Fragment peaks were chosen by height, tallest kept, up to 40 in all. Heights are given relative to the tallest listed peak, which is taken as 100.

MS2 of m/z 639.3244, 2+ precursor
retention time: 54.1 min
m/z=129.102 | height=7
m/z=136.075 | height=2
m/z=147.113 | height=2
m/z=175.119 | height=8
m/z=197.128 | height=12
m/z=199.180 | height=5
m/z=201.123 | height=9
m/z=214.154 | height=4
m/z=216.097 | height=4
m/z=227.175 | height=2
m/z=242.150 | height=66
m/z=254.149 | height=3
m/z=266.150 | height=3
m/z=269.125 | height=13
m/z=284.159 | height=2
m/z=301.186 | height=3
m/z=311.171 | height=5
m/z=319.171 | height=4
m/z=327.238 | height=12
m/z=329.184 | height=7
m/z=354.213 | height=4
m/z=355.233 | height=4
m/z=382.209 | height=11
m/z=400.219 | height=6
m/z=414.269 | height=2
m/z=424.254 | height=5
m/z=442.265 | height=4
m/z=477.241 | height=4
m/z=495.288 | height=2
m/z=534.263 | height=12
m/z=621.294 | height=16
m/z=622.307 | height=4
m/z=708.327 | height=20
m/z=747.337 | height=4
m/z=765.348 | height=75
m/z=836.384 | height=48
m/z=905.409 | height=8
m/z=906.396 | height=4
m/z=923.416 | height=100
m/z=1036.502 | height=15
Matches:
1. AGLLSAGSSGSAGSR (0.99)
PTMs: none
Calculated monoisotopic mass: 1276.6371 Da
Share of listed intensity explained: 85%
Backbone bonds with an ion: 10 of 14
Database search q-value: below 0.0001
Stretches of unproven order: A1-L3, S11-A12, G13-S14
Ion assignments: 175.119 is y1, 319.171 is y3, 477.241 is y5, 534.263 is y6, 621.294 is y7, 708.327 is y8, 765.348 is y9, 836.384 is y10, 923.416 is y11, 1036.502 is y12, 242.150 is b3, 355.233 is b4, 442.265 is b5, 747.337 is y9-H2O, 905.409 is y11-H2O, 906.396 is y11-NH3, 424.254 is b5-H2O, 495.288 is b6-H2O, 214.154 is a3, 327.238 is a4, 414.269 is a5, 199.180 is internal LL-CO, 201.123 is internal LS, 216.097 is internal SAG, 227.175 is internal LL, 329.184 is internal LSAG

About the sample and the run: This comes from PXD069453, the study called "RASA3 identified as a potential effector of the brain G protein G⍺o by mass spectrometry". Species: Mus musculus. Sample conditions: material: whole brain lysate immunoprecipitate; treatment: anti-Gαo IP, GTPγS; dose: 100 µM nucleotide; extract: gel plug in-gel tryptic digest. Proteins were cut into peptides with trypsin. Analysis was carried out on Q Exactive Plus.